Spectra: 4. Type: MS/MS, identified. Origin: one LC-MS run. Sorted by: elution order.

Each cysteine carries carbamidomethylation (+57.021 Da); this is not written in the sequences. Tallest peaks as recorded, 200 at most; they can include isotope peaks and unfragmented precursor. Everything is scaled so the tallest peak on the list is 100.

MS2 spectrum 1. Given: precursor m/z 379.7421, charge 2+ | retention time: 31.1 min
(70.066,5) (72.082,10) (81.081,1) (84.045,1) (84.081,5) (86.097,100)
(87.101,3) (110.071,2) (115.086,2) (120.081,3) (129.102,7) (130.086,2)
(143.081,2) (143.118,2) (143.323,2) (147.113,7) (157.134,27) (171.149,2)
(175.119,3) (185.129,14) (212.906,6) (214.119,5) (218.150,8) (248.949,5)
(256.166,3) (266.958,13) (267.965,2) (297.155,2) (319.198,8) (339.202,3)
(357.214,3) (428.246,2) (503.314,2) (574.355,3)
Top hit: LAAALTAK
Confidence: 99%
Modifications: none; Elemental formula: C34H63N9O10; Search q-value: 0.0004; Neutral mass: 757.470 Da
Annotated peaks:
- 84.081: imm. K-NH3
- 86.097: imm. L/I
- 87.101: imm. L/I 13C
- 115.086: int. AA-CO
- 129.102: y1-H2O
- 130.086: y1-NH3
- 143.081: int. AA
- 147.113: y1
- 157.134: a2
- 185.129: b2
- 214.119: int. AAA
- 218.150: y2
- 256.166: b3
- 319.198: y3
- 357.214: int. AALT
- 503.314: y5
- 574.355: y6

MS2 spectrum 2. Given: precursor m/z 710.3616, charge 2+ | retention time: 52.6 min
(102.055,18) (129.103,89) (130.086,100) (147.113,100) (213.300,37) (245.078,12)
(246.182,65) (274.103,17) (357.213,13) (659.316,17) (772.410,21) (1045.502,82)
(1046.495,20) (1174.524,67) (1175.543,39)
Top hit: REEMLLSADEVK
Confidence: 90%
Modifications: none; Elemental formula: C59H102N16O22S; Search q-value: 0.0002; Neutral mass: 1418.709 Da
Annotated peaks:
- 102.055: imm. E
- 129.103: y1-H2O
- 130.086: y1-NH3
- 147.113: y1
- 245.078: int. DE
- 246.182: y2
- 274.103: int. SAD
- 357.213: y3-H2O
- 659.316: b5
- 772.410: b6
- 1045.502: b9
- 1174.524: b10

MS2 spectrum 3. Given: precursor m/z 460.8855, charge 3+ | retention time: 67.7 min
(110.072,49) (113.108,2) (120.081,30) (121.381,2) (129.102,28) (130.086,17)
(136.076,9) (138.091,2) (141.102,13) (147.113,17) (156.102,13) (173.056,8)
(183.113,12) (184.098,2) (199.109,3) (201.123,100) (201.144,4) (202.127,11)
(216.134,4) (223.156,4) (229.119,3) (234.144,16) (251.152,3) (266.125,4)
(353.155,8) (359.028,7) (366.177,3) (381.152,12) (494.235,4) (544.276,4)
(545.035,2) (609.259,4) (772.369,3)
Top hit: DLDGAHIDYFSK
Confidence: 90%
Modifications: none; Elemental formula: C62H89N15O21; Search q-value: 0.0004; Neutral mass: 1379.635 Da
Annotated peaks:
- 110.072: imm. H
- 120.081: imm. F
- 129.102: y1-H2O
- 130.086: y1-NH3
- 136.076: imm. Y
- 147.113: y1
- 173.056: int. DG
- 201.123: a2
- 202.127: a2 13C
- 216.134: y2-H2O
- 223.156: int. HI-CO
- 229.119: b2
- 234.144: y2
- 251.152: int. HI
- 266.125: int. GAH
- 366.177: int. HID
- 381.152: int. DGAH
- 544.276: y4
- 609.259: b6

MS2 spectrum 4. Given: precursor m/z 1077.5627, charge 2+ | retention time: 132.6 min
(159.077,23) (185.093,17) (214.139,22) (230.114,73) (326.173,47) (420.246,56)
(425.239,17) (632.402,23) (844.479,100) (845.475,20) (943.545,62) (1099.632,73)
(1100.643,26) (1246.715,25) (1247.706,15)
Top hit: TGAMFASELFGVVPDLVTTAK
Confidence: 90%
Modifications: none; Elemental formula: C98H156N22O30S; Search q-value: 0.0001; Neutral mass: 2153.111 Da
Annotated peaks:
- 159.077: b2
- 230.114: b3
- 326.173: int. PDL
- 420.246: y4
- 425.239: int. VPDL
- 632.402: y6
- 844.479: y8
- 845.475: y8 13C
- 943.545: y9
- 1099.632: y11
- 1100.643: y11 13C
- 1246.715: y12

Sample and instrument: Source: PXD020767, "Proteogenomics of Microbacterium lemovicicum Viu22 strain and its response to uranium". Origin (species): Microbacterium sp. LEw-1055. Shotgun proteomics of the bacterium Microbacterium lemovicicum Viu22 exposed to 10 µM uranyl nitrate versus an untreated control, sampled at 30 min, 4 h and 24 h. Proteins were identified against a database derived from the strain's complete genome. The digesting enzyme was trypsin. Spectra from Q Exactive HF.